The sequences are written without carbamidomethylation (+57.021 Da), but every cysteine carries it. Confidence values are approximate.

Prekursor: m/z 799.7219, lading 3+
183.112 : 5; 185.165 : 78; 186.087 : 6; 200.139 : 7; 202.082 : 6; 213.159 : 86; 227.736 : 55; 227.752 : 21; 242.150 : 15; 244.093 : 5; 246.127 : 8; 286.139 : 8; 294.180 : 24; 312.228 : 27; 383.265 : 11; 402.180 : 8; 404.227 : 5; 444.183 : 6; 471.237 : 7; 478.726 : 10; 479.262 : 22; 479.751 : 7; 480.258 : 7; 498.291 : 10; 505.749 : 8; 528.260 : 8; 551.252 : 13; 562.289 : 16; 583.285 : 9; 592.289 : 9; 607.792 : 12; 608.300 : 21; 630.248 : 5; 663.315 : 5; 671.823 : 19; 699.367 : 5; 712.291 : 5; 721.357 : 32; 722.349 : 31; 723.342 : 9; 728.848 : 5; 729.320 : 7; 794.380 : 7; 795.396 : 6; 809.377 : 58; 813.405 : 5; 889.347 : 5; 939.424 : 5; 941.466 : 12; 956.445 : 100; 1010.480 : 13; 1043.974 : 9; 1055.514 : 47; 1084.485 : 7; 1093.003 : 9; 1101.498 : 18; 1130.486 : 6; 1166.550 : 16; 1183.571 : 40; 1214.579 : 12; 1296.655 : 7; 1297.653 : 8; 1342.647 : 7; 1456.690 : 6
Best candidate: IVVADSNNQCIQVFSNEGQFK (near certain)
Mods: only the fixed ones
Molecular formula: C103H161N29O35S
Explained intensity: 72%
Bond coverage: 16 of 20
Residues the ladder does not order: I1-V2, S6-N7, G18-Q19, F20-K21
Fragment assignments: 185.165 is a(2), 186.087 is int(GQ), 202.082 is int(SN), 213.159 is b(2), 242.150 is int(IQ), 244.093 is int(NE), 286.139 is int(VAD), 294.180 is y(2), 312.228 is b(3), 383.265 is b(4), 402.180 is int(QCI), 404.227 is y(3)-H2O, 444.183 is int(SNNQ), 478.726 is y(8)^2, 479.262 is y(4), 498.291 is b(5), 528.260 is y(9)^2, 583.285 is y(10)-H2O^2, 592.289 is y(10)^2, 608.300 is y(5), 699.367 is b(7), 722.349 is y(6), 728.848 is y(12)^2, 795.396 is b(8)-H2O, 809.377 is y(7), 813.405 is b(8), 939.424 is y(8)-NH3, 941.466 is b(9), 956.445 is y(8), 1055.514 is y(9), 1093.003 is y(19)^2, 1101.498 is b(10), 1166.550 is y(10)-NH3, 1183.571 is y(10), 1214.579 is b(11), 1296.655 is y(11), 1297.653 is y(11) M+1, 1342.647 is b(12), 1456.690 is y(12)

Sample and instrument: Proteolysis: trypsin. Ion dissociation was performed by HCD.